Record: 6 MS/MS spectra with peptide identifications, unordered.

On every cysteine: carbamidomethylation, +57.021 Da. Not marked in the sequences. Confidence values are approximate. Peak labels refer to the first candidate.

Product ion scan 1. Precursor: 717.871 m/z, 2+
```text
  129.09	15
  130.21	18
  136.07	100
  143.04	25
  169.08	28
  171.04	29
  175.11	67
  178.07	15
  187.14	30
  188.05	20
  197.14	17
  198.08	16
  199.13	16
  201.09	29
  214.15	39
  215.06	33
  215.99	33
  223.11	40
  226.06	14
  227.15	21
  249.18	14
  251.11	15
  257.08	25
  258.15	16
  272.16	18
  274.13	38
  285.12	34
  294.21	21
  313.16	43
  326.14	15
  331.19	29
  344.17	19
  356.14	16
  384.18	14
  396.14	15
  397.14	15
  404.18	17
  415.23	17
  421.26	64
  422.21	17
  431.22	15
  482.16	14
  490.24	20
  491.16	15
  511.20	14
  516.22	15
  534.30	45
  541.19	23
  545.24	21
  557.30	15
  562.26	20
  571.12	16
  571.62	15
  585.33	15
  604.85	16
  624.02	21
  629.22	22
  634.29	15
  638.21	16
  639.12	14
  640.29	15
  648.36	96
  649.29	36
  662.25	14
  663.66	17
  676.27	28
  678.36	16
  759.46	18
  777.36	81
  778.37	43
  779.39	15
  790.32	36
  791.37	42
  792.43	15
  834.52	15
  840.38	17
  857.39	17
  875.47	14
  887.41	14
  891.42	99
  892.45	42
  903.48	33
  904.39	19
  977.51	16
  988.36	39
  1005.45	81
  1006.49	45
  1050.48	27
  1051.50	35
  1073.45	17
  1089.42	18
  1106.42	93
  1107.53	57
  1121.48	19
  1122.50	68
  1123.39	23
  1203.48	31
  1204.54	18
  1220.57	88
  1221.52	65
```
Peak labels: y1 at 175.11; a2 at 187.14; b2-H2O at 197.14; y2-NH3 at 257.08; y2 at 274.13; y3-NH3 at 404.18; y3 at 421.26; y3 M+1 at 422.21; a5 or y4-H2O at 516.22; y4 at 534.30; b6-H2O at 640.29; y5 at 648.36; y5 M+1 at 649.29; y6 at 777.36; y6 M+1 at 778.37; y7 at 891.42; y7 M+1 at 892.45; y8 at 1005.45; y8 M+1 at 1006.49; y9 at 1106.42; y9 M+1 at 1107.53; y10 at 1220.57; y10 M+1 at 1221.52
Suggested sequence: LTNTNNENLFVR - confident, 99%
Calculated mass: 1433.7263 Da | Matched intensity: 40% | Bond coverage: 10 of 11 | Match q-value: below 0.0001 | Protein's organism: Trichodesmium erythraeum | Neutral mass: 1433.727 Da

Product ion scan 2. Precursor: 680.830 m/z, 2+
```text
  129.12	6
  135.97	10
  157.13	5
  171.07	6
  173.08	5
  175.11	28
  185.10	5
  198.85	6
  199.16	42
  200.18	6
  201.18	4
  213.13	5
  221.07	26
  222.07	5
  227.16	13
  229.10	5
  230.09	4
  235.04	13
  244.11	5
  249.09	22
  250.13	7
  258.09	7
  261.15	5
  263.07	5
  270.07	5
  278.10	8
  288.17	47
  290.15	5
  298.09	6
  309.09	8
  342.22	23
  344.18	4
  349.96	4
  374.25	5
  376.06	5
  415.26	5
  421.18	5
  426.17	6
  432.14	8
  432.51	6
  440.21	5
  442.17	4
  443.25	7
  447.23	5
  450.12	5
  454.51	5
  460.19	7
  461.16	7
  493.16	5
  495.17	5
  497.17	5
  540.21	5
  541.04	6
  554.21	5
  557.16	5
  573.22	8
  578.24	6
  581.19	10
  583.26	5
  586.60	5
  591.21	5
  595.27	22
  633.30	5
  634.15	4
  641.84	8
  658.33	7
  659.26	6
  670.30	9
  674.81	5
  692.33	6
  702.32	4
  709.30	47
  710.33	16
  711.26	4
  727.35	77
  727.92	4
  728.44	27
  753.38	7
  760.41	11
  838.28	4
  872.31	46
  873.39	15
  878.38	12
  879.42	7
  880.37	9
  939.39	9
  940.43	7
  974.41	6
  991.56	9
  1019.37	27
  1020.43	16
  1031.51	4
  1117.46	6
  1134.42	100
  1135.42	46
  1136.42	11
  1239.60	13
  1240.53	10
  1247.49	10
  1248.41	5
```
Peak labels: imm Y at 135.97; y1-H2O at 157.13; y1 at 175.11; a2 at 199.16; b2 at 227.16; y2 at 290.15; y5 2+ at 298.09; b3 at 342.22; y3-NH3 at 344.18; y4-NH3 at 415.26; y4 at 432.14; a4 at 461.16; y5-NH3 at 578.24; y5 at 595.27; y6-NH3 at 692.33; y6 at 709.30; y6 M+1 at 710.33; y7 at 872.31; y7 M+1 at 873.39; y8 at 1019.37; y8 M+1 at 1020.43; y9-NH3 at 1117.46; y9 at 1134.42; y9 M+1 at 1135.42; y10 at 1247.49; y10 M+1 at 1248.41
Suggested sequence: IIDFYNYAADR - confident, 99%
Calculated mass: 1359.6459 Da | Matched intensity: 45% | Bond coverage: 9 of 10 | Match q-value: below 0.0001 | Protein's organism: Trichodesmium erythraeum | Neutral mass: 1359.645 Da

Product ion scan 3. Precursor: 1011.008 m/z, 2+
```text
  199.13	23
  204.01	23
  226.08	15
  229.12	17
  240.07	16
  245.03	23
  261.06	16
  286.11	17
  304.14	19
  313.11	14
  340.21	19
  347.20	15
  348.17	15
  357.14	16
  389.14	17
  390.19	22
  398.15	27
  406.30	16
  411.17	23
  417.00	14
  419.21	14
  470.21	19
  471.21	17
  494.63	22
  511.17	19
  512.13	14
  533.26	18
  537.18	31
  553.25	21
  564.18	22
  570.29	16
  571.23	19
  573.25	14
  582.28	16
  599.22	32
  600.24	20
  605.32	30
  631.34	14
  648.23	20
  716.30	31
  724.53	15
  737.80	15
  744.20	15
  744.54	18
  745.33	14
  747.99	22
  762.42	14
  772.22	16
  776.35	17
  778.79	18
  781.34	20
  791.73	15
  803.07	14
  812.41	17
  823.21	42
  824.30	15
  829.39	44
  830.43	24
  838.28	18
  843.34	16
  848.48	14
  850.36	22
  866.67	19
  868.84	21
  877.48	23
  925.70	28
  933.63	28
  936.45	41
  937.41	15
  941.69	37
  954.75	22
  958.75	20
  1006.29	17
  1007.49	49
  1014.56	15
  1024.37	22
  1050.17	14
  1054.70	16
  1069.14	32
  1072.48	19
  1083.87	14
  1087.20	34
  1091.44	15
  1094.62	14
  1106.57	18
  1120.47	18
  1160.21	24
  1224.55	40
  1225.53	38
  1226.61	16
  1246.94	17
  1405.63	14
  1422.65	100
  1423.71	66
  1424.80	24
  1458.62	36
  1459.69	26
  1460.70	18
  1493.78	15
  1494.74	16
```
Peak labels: y2-NH3 at 286.11; y3 at 390.19; b5-NH3 at 511.17; y4 at 553.25; a6 at 571.23; b6-NH3 at 582.28; b6 at 599.22; y5 at 716.30; y6 at 829.39; y6 M+1 at 830.43; b10 at 1007.49; y8 at 1014.56; y10 at 1224.55; y10 M+1 at 1225.53; y12-NH3 at 1405.63; y12 at 1422.65; y12 M+1 at 1423.71; y13 at 1493.78; y13 M+1 at 1494.74
Suggested sequence: ADINNAPTPLNALYYSQR - confident, 99%
Calculated mass: 2020.0014 Da | Matched intensity: 27% | Bond coverage: 8 of 17 | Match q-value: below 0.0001 | Protein's organism: Trichodesmium erythraeum | Neutral mass: 2020.001 Da

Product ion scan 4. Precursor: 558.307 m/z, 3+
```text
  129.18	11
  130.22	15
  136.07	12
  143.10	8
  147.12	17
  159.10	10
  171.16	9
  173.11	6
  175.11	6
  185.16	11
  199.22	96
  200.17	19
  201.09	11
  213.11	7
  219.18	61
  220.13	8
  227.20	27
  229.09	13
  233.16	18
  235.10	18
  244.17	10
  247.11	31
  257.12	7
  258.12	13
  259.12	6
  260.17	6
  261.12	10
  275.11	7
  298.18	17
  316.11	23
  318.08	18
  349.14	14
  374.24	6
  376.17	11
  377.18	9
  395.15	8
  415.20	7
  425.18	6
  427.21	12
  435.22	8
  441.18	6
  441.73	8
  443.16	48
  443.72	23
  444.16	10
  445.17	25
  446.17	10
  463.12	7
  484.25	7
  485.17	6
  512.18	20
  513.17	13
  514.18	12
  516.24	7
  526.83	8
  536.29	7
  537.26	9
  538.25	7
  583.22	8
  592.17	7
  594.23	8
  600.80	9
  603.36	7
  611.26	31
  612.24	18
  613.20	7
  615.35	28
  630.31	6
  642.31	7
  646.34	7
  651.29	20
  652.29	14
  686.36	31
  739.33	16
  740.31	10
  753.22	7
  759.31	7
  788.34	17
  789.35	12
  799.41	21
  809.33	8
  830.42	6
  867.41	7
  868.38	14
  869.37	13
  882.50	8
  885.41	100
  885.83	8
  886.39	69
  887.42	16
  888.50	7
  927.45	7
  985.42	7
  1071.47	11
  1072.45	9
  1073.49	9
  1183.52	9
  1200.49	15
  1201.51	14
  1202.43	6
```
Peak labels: imm Y at 136.07; y1 at 147.12; a2 at 199.22; b2 at 227.20; y2-H2O at 257.12; y2-NH3 at 258.12; y2 at 275.11; y7 2+ or b8 2+ at 443.16; b9 2+ at 512.18; y9 2+ at 536.29; y4 at 537.26; y10 2+ at 600.80; y5 at 651.29; y6 or b7 at 788.34; y7 or b8 at 885.41; y9 at 1071.47; y9 M+1 at 1072.45; y10 at 1200.49
Suggested sequence: LIFVESVPHNYVQK - confident, 99%
Calculated mass: 1671.8984 Da | Matched intensity: 30% | Bond coverage: 7 of 13 | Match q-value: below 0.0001 | Protein's organism: Trichodesmium erythraeum | Neutral mass: 1671.899 Da

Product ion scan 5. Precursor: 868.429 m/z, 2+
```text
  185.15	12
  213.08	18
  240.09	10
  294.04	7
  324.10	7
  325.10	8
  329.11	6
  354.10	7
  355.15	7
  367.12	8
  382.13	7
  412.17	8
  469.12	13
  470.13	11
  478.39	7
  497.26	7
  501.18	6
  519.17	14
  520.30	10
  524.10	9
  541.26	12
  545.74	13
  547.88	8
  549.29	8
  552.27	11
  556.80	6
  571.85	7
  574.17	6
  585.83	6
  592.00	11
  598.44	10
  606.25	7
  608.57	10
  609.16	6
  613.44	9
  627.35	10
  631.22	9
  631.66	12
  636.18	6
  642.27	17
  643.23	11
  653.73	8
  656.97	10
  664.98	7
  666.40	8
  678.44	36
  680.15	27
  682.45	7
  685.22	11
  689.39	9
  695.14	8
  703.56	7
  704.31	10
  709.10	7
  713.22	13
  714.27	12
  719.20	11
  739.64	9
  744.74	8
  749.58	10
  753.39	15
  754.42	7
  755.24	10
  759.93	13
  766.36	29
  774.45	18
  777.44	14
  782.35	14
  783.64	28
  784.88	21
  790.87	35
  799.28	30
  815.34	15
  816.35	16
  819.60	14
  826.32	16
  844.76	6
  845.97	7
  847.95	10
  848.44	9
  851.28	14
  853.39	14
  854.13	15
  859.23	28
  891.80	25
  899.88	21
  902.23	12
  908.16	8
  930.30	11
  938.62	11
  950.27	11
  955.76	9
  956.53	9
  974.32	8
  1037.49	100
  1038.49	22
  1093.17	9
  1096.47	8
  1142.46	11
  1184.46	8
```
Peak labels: a2 at 185.15; b2 at 213.08; b3-H2O at 324.10; y3 at 367.12; y5 at 541.26; y6 at 642.27; b6-NH3 at 682.45; y7 at 713.22; y8 at 826.32; precursor-H2O 2+ at 859.23; y10 at 1037.49; y10 M+1 at 1038.49
Suggested sequence: VLEQNDPNLATSSGYK - confident, 99%
Calculated mass: 1734.8424 Da | Matched intensity: 20% | Bond coverage: 7 of 15 | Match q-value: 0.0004 | Protein's organism: Trichodesmium erythraeum | Neutral mass: 1734.843 Da

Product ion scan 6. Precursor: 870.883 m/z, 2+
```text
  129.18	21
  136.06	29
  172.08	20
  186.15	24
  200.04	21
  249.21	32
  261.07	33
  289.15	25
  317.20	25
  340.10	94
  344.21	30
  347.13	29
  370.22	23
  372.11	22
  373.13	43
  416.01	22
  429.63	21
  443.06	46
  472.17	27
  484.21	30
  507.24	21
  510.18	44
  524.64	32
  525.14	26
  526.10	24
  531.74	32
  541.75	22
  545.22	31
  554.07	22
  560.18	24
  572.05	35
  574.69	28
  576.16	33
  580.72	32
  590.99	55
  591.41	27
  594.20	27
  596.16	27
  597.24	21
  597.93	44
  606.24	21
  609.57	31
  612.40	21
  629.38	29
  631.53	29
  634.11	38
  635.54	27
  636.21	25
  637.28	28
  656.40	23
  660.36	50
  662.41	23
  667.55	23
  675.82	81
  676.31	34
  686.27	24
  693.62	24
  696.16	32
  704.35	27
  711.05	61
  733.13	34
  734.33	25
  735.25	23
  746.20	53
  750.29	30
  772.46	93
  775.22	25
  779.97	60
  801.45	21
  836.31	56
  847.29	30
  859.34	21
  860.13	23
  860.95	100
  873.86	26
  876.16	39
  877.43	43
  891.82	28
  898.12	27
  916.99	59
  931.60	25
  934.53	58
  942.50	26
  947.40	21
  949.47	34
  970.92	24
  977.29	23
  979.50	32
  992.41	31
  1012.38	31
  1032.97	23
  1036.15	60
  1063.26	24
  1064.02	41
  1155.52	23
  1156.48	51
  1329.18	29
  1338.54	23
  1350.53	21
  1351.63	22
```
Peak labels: y1-H2O at 129.18; imm Y at 136.06; y2-H2O at 200.04; y3 at 289.15; b3 at 340.10; b7-NH3 at 847.29; y8 at 877.43; y9 at 992.41; b9 at 1063.26; y10 at 1155.52
Suggested sequence: NPQM(ox)VYDQAEEMAAK - probable, 90%
Calculated mass: 1739.7495 Da | Matched intensity: 10% | Bond coverage: 6 of 14 | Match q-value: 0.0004 | Protein's organism: Trichodesmium erythraeum | Neutral mass: 1739.751 Da

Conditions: The sample comes from Trichodesmium erythraeum IMS101. Sample details: strain: IMS101. Cleaved with trypsin. Run on Orbitrap Fusion. Fragment m/z values are accurate only to about 0.5.